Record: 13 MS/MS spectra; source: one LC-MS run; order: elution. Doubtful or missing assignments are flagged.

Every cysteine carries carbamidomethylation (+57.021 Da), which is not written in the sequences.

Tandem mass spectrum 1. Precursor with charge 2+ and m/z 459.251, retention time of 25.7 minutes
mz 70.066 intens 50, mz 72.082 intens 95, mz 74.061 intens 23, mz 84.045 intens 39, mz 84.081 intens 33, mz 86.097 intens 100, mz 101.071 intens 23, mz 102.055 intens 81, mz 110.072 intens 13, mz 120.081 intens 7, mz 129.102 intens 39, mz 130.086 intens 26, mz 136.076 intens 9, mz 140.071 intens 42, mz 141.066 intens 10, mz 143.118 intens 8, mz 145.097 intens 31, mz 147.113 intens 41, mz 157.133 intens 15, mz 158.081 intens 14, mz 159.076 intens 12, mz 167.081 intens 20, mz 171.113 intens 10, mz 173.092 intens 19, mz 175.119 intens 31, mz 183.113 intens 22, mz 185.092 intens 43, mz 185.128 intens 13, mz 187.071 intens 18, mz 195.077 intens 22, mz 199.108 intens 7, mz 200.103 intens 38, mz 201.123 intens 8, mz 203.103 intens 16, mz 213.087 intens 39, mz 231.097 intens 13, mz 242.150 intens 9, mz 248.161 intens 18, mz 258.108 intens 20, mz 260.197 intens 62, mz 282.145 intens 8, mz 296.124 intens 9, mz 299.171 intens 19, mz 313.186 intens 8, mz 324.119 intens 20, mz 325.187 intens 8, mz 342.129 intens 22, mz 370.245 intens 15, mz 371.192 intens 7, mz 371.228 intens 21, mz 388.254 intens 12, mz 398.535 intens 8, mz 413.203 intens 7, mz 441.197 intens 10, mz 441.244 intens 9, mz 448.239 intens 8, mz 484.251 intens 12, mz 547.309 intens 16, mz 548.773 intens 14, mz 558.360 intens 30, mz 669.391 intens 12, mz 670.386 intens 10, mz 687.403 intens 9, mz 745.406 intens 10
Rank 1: ADALVAETK
How sure: 90%
Alternatives: ETEVAQLK 5%
Backbone bonds with an ion: 6 of 8
Species: Sparus aurata
Residues whose order the peaks leave open: A1-D2, A6-E7
Fragment ions (best match):
- imm V, 72.082
- imm T, 74.061
- imm E-H2O, 84.045
- imm K-NH3, 84.081
- imm L/I, 86.097
- imm E, 102.055
- y1-H2O, 129.102
- y1-NH3, 130.086
- y1, 147.113
- a2, 159.076
- b2, 187.071
- y2, 248.161
- b3, 258.108
- b4, 371.192
- y4, 448.239
- y5, 547.309

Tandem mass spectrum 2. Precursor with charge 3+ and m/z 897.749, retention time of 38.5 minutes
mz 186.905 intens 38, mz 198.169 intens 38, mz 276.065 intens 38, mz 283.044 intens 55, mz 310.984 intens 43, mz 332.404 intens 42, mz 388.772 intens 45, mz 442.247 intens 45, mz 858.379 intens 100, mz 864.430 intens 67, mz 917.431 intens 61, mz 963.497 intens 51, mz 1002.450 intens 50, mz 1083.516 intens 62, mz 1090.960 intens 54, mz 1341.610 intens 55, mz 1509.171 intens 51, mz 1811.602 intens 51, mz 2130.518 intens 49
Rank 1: KAEAEAEEPKEEEEEVAVTESTEK
How sure: 60%
Alternatives: none of these 40%
Fragment ions:
- b8, 858.379
- y8, 864.430
- y16++, 917.431
- y9, 963.497
- b10, 1083.516
- b12, 1341.610

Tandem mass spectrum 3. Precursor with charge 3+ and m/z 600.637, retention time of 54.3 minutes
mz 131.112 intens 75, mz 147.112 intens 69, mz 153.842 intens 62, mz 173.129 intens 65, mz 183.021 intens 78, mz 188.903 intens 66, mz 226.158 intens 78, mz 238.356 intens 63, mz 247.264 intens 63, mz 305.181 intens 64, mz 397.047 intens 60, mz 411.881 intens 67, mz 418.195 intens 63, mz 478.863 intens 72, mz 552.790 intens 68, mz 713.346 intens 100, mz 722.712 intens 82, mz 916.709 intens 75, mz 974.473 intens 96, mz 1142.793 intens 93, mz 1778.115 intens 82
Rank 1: GTEQRPTGFLSYSATGK
How sure: 90%
Alternatives: none
Backbone bonds with an ion: 4 of 16
Species: Sparus aurata
Residues whose order the peaks leave open: G1-F9, S11-A14, T15-G16
Fragment ions:
- y1, 147.112
- y3, 305.181
- y7, 713.346
- b9, 974.473

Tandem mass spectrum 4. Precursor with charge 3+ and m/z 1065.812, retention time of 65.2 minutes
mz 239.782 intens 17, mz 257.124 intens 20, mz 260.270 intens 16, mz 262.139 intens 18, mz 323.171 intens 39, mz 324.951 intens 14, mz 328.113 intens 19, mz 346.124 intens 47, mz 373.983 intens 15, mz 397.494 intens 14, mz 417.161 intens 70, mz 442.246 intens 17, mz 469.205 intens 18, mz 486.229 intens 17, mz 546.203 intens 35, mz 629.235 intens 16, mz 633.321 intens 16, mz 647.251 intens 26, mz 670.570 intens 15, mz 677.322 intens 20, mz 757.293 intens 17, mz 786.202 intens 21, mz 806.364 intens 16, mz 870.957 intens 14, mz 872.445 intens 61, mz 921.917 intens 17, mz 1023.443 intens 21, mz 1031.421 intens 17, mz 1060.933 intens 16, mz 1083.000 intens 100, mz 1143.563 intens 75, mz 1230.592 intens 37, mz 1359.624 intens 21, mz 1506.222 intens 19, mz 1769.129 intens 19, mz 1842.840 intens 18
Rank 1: (ac)-SSEAETQQQPPQPAADEESPSSPAAAASAADK
How sure: 90%
Alternatives: none
Backbone bonds with an ion: 12 of 31
Species: Sparus aurata
Residues whose order the peaks leave open: S1-E3, P10-Q12, P13-E17, P20-S22, P23-A25, A26-A30, D31-K32
Fragment ions:
- internal-QQ, 257.124
- y2, 262.139
- internal-QPP, 323.171
- b3-H2O, 328.113
- b3, 346.124
- b4, 417.161
- internal-TQQQ, 486.229
- b5, 546.203
- b6-H2O, 629.235
- y7, 633.321
- b6, 647.251
- b7-H2O, 757.293
- y10, 872.445
- y20++, 921.917
- b9, 1031.421
- y23++, 1083.000
- y13, 1143.563
- y14, 1230.592
- y15, 1359.624
- y20, 1842.840

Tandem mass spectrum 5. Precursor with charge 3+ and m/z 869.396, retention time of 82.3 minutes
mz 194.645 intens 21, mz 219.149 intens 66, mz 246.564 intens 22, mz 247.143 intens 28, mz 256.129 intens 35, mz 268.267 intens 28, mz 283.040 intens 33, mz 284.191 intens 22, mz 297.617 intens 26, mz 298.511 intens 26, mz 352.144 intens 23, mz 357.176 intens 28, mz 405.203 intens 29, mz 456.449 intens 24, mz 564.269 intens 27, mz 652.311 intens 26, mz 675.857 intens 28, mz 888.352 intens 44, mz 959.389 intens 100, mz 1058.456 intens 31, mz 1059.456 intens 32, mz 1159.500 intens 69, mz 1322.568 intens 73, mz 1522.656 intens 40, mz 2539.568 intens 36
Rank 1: VFTTATVSGGYAEYTVADDDCVHK
How sure: 90%
Alternatives: none
Backbone bonds with an ion: 7 of 23
Species: Sparus aurata
Residues whose order the peaks leave open: V1-F2, T3-Y11, A12-E13, D18-K24
Fragment ions:
- a2, 219.149
- b2, 247.143
- y7, 888.352
- y8, 959.389
- y9, 1058.456
- y9 isotope, 1059.456
- y10, 1159.500
- y11, 1322.568
- y13, 1522.656

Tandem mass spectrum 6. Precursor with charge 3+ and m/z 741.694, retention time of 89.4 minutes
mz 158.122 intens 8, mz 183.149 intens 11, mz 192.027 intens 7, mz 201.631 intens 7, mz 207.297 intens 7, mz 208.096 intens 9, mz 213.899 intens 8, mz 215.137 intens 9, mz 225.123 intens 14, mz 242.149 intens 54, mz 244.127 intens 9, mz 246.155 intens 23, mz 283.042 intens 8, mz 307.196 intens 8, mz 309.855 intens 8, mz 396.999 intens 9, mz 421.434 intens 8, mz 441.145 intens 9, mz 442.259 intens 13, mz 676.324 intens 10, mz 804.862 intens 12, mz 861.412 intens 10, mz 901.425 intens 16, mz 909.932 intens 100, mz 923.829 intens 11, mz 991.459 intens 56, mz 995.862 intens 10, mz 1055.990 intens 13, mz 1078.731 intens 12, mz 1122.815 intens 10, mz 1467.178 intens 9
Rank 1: LQYPLEEFTRENAQEEAR
How sure: 90%
Alternatives: none
Backbone bonds with an ion: 5 of 17
Species: Sparus aurata
Residues whose order the peaks leave open: L1-Q2, E6-E16, A17-R18
Fragment ions:
- b2-NH3, 225.123
- b2, 242.149
- y2, 246.155
- y13++, 804.862
- y14++, 861.412
- y15-NH3++, 901.425
- y15++, 909.932
- y16++, 991.459

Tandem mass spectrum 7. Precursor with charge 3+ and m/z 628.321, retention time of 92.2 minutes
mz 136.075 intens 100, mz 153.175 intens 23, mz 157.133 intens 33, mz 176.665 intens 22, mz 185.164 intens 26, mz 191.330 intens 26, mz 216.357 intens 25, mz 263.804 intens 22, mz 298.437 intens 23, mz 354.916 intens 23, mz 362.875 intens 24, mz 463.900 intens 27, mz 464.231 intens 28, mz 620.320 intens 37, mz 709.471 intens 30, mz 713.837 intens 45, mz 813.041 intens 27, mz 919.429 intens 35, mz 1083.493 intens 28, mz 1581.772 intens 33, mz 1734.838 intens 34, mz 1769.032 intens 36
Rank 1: AIPTATVFYPSDGVSTEK
How sure: 60%
Alternatives: none of these 40%
Fragment ions:
- imm Y, 136.075
- a2, 157.133
- y4, 464.231
- y6, 620.320
- y9, 919.429

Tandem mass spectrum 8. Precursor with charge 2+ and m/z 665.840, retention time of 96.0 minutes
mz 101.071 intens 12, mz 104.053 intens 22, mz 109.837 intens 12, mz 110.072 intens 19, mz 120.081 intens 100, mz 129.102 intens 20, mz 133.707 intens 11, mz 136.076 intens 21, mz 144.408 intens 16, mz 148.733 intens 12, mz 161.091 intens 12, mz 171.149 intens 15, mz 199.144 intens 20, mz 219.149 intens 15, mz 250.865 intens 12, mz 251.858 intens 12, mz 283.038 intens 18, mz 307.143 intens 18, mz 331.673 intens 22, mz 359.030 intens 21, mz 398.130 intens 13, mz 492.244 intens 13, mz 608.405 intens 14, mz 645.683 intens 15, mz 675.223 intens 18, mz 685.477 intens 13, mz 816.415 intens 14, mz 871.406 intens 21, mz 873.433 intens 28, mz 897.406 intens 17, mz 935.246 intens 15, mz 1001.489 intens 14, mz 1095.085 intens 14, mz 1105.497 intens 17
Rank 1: VVMQGPGPWGFR
How sure: 90%
Alternatives: none
Backbone bonds with an ion: 4 of 11
Species: Sparus aurata
Residues whose order the peaks leave open: P6-R12
Fragment ions:
- imm Q, 101.071
- imm M, 104.053
- imm F, 120.081
- a2, 171.149
- b2, 199.144
- y7, 816.415
- y8, 873.433
- y9, 1001.489

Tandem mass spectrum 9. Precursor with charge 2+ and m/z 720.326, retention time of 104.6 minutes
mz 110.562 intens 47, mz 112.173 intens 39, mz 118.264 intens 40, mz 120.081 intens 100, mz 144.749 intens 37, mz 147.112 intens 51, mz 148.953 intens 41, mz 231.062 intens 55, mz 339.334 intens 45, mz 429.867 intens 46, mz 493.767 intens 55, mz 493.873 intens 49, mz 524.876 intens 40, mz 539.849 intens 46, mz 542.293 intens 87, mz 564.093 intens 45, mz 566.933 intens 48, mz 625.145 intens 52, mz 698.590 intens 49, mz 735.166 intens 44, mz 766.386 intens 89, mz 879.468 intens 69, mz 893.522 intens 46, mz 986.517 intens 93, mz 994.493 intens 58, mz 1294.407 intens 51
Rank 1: DDNTDINWTAFK
How sure: 90%
Alternatives: none
Backbone bonds with an ion: 5 of 11
Species: Sparus aurata
Residues whose order the peaks leave open: N3-T4, N7-F11
Fragment ions:
- imm F, 120.081
- y1, 147.112
- b2, 231.062
- y6, 766.386
- y7, 879.468
- y8, 994.493

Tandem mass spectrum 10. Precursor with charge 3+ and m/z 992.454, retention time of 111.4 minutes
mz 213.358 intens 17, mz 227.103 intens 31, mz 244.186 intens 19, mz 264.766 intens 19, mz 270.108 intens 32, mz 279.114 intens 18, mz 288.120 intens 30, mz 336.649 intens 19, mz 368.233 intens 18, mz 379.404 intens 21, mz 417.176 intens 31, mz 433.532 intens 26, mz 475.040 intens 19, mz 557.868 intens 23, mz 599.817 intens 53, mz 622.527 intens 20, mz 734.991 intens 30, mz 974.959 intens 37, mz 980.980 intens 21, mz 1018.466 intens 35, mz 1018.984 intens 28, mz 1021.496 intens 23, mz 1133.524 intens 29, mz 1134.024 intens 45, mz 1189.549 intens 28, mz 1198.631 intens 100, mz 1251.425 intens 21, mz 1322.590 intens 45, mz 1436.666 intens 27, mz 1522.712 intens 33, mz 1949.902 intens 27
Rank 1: AESFFQTESPELSSIGDEEETMRVEK
How sure: 90%
Alternatives: none
Backbone bonds with an ion: 7 of 25
Species: Sparus aurata
Residues whose order the peaks leave open: A1-S3, F4-Q6, T7-E8, P10-S13, S14-I15, G16-E18, E19-K26
Fragment ions:
- b3-H2O, 270.108
- b3, 288.120
- b4-H2O, 417.176
- y17++, 974.959
- y18++, 1018.466
- y8, 1021.496
- y20++, 1133.524
- y20++ isotope, 1134.024
- y11, 1322.590
- y13, 1522.712

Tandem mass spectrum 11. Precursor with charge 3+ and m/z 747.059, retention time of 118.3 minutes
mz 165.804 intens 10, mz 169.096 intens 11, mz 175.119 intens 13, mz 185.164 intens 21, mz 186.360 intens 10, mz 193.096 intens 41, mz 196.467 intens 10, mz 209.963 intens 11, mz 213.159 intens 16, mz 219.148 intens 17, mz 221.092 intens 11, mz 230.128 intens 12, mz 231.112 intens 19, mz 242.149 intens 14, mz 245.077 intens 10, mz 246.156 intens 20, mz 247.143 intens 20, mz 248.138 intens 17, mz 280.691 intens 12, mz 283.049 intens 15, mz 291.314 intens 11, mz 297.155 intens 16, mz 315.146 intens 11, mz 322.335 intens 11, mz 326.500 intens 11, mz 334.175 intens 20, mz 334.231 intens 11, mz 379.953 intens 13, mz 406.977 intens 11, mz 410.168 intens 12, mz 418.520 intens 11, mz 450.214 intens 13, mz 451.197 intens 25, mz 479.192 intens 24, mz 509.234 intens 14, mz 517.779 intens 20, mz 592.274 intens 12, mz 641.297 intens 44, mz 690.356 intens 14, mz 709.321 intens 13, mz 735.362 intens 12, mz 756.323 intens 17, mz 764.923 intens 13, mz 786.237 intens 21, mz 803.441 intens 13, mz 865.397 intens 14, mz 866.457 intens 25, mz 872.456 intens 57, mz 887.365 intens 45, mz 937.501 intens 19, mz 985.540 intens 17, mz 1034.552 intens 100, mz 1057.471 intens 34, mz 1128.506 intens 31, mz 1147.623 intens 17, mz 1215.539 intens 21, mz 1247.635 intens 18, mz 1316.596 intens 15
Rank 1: GYSNTTQIQVLPAGAETTLFK
How sure: 90%
Alternatives: none
Backbone bonds with an ion: 6 of 20
Species: Sparus aurata
Residues whose order the peaks leave open: G1-Y2, S3-I8, Q9-V10, G14-K21
Fragment ions:
- a2, 193.096
- b2, 221.092
- internal-PAGA, 297.155
- y10++, 517.779
- b8, 865.397
- y8, 866.457
- y9, 937.501
- y10, 1034.552
- y11, 1147.623
Probably mixed in: QFGYIVLTTSAGIMDHEEAR [z=3] - y1 175.119, y2 246.156, y5 641.297, y6 756.323, y7 887.365, y9 1057.471, y10 1128.506, y11 1215.539

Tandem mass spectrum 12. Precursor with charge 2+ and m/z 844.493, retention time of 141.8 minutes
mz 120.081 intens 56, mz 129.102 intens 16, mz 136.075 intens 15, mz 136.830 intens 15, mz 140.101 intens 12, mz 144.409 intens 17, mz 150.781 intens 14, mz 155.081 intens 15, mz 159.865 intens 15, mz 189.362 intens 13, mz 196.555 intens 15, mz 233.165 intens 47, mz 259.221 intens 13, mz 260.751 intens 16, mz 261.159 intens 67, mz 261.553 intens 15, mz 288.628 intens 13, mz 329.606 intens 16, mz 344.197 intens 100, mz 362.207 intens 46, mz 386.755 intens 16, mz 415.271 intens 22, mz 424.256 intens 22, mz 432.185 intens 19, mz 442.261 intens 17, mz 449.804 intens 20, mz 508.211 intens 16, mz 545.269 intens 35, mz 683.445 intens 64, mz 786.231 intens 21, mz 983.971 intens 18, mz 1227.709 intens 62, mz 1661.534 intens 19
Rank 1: IFTVPGYNIPVLNIK
How sure: 90%
Alternatives: none
Backbone bonds with an ion: 4 of 14
Species: Sparus aurata
Residues whose order the peaks leave open: I1-F2, P5-I9, P10-K15
Fragment ions:
- imm F, 120.081
- y1-H2O, 129.102
- imm Y, 136.075
- internal-PG, 155.081
- a2, 233.165
- b2, 261.159
- b3-H2O, 344.197
- b3, 362.207
- internal-NIPV, 424.256
- internal-PGYN, 432.185
- internal-PGYNI, 545.269
- y6, 683.445
- y11, 1227.709

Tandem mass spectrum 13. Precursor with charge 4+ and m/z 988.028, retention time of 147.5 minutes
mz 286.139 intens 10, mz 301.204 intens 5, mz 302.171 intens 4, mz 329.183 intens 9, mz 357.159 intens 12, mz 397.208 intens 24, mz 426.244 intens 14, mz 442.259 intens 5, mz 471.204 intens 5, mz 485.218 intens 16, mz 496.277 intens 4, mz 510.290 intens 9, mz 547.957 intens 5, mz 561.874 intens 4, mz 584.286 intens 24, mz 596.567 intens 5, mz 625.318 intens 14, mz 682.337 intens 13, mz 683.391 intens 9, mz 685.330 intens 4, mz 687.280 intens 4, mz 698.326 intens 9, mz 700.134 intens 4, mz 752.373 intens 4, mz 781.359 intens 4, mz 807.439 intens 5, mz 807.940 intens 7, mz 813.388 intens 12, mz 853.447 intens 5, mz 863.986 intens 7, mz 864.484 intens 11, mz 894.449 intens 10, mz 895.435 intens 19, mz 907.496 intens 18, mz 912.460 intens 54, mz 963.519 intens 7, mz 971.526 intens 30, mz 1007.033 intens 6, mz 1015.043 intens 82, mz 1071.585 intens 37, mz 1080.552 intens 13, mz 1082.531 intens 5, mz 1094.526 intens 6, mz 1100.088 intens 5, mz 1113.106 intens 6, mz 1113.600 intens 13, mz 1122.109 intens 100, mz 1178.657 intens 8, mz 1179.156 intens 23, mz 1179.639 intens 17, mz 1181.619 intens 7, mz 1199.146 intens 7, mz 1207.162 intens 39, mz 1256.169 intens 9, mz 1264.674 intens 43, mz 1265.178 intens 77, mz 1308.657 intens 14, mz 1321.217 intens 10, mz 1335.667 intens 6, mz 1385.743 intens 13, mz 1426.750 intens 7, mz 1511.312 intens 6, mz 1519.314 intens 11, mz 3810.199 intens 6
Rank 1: TLNPMQQVPAVEIDGITLSQSLAVIQYINETRPGPR
How sure: 99%
Alternatives: none
Backbone bonds with an ion: 19 of 35
Species: Sparus aurata
Residues whose order the peaks leave open: T1-N3, P4-Q6, P9-A10, A23-E30, T31-R32, P33-R36
Fragment ions:
- internal-IDG, 286.139
- internal-TLS, 302.171
- b3, 329.183
- internal-PMQ, 357.159
- internal-PAVE, 397.208
- y4, 426.244
- internal-NPMQ, 471.204
- internal-PMQQ, 485.218
- internal-PAVEI, 510.290
- internal-PMQQV, 584.286
- internal-PAVEID, 625.318
- y6, 683.391
- b6, 685.330
- y14++, 807.439
- y14++ isotope, 807.940
- b7, 813.388
- y15++, 863.986
- y15++ isotope, 864.484
- b8-H2O, 894.449
- b8-NH3, 895.435
- y16++, 907.496
- b8, 912.460
- y17++, 971.526
- y18++, 1015.043
- y19++, 1071.585
- b10, 1080.552
- y20-H2O++, 1113.106
- y20-NH3++, 1113.600
- y20++, 1122.109
- y21++, 1178.657
- y22++, 1207.162
- y23-NH3++, 1256.169
- y23++, 1264.674
- y23++ isotope, 1265.178
- b12, 1308.657
- y24++, 1321.217
- y25++, 1385.743
- y12-NH3, 1426.750
- y28++, 1519.314

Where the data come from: Species of origin: Sparus aurata. Label-free shotgun proteomics of gilthead seabream liver to characterise the hepatic stress response. Three separate trials (overcrowding, repeated net handling with air exposure, and hypoxia) each compared a control group with a challenged group in triplicate tanks, with two fish sampled per tank. Sample conditions: material: liver; trial: overcrowding; time: 54 days. Proteins were digested with trypsin. The instrument was Q Exactive.